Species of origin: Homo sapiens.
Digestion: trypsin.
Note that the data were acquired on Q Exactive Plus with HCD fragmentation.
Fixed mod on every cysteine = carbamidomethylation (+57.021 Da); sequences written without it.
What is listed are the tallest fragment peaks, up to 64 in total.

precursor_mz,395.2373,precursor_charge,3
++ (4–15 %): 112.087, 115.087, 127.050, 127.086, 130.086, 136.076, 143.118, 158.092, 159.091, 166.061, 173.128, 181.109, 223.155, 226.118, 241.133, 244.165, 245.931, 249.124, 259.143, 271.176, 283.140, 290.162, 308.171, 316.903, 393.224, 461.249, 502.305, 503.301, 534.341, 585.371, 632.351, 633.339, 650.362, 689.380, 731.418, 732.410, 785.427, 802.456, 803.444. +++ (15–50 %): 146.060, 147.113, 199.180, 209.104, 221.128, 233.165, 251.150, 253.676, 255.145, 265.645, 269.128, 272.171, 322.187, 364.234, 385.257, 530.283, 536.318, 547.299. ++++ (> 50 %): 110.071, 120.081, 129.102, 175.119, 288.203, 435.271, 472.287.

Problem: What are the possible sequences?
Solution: LLHAVNTFLR
How sure: high

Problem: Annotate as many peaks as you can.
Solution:
110.071,immonium H
112.087,immonium R-NH3
120.081,immonium F
158.092,y1-NH3
175.119,y1
181.109,internal-HA-CO
199.180,a2
209.104,internal-HA
221.128,internal-TF-CO
223.155,internal-LH-CO
249.124,internal-TF
251.150,internal-LH
271.176,y2-NH3
288.203,y2
308.171,internal-HAV
322.187,internal-LHA
364.234,b3
435.271,b4
534.341,b5
536.318,y4
632.351,y5-H2O
633.339,y5-NH3
650.362,y5
731.418,b7-H2O
732.410,b7-NH3
802.456,y7-H2O
803.444,y7-NH3

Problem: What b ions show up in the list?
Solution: b3, b4 and b5.